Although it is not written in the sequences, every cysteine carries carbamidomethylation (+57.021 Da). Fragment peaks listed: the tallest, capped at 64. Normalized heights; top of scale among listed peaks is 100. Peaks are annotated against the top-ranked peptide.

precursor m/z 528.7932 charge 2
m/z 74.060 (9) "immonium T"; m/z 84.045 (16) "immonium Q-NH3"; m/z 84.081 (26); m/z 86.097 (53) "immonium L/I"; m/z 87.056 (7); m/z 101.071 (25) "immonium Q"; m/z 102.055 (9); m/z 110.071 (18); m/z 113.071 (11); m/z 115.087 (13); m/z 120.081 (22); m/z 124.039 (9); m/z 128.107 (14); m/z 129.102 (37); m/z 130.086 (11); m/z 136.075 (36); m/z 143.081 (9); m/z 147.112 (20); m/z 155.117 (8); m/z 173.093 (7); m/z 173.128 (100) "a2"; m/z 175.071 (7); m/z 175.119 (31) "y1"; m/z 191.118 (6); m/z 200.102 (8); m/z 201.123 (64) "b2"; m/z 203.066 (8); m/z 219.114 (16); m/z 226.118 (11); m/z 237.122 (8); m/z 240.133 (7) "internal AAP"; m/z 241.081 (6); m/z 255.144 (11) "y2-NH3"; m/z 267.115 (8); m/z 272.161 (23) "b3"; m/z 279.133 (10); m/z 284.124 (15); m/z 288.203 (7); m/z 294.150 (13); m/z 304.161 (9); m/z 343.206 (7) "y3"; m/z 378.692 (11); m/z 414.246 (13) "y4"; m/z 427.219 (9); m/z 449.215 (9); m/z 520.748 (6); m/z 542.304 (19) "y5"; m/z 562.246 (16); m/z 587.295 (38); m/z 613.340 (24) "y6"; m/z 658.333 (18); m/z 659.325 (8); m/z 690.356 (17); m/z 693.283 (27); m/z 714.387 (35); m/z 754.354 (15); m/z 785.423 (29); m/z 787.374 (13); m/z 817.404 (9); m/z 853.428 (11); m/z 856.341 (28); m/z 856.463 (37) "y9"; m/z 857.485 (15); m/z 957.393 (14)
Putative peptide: SLAATAQAAPR 99%
Modifications: none
Theoretical neutral mass: 1055.5724 Da
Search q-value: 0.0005
Source protein: KH domain-containing RNA-binding protein QKI (Qki, Q9QYS9)
Observed mass: 1055.572 Da

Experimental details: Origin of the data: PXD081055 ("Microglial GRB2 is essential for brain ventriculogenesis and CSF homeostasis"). The sample under study is from Mus musculus. The sample: material: whole brain; genotype: wild type (Grb2 fl/fl control). Proteolysis was carried out with trypsin. The instrument was Q Exactive Plus, and the fragmentation method was HCD.